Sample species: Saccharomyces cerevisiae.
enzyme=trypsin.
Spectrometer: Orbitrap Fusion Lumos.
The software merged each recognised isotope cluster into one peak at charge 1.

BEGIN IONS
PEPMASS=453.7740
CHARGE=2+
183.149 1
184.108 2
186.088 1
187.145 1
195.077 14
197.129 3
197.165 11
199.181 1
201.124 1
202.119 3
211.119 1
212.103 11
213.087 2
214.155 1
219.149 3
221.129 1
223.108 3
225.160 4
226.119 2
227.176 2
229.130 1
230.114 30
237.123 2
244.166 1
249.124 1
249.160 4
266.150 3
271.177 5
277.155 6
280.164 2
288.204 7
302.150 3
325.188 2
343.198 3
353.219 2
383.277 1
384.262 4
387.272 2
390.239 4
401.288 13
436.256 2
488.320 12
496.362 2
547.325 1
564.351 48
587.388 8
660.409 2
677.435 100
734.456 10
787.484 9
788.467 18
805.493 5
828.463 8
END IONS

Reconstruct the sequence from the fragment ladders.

The precursor appears at m/z 453.7740 with charge 2+; its neutral mass is 905.533 Da.

Start at 19.018 (water plus a proton) and follow the y series from the C-terminus:
y2 288.204: +269.186 = maybe L/I + R; order not shown
y3 401.288: +113.084 = L/I
y4 564.351: +163.063 = Y
y5 677.435: +113.084 = L/I
y6 805.493: +128.058 = Q
Delta (MH+ - last y): 101.05 = T

Reading from the N-terminal end, the b series starts at a proton (1.007):
b2 230.114: +229.107 = maybe Q + T; order not shown
b3 343.198: +113.084 = L/I

So far the sequence reads TQLYL(269.186 Da), with masses in place of the unread parts. Mass does not tell L from I, so L stands for either.

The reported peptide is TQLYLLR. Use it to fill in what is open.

269.186: LR, 269.185 by calculation
Total: 905.533 Da calculated, 905.533 Da from the precursor.

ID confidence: almost certain, 99%
Peaks accounted for:
* 677.435 = y5+
* 564.351 = y4+
* 230.114 = b2+
* 788.467 = y6-NH3+
* 401.288 = y3+
* 212.103 = b2-H2O+
* 288.204 = y2+
* 277.155 = int. LY
* 271.177 = y2-NH3+
* 805.493 = y6+
* 390.239 = int. LYL
* 249.160 = int. LY-CO
* 384.262 = y3-NH3+
* 343.198 = b3+
* 202.119 = a2+
* 213.087 = b2-NH3+
* 660.409 = y5-NH3+
* 325.188 = b3-H2O+
* 227.176 = int. LL
* 199.181 = int. LL-CO
* 547.325 = y4-NH3+
* 383.277 = y3-H2O+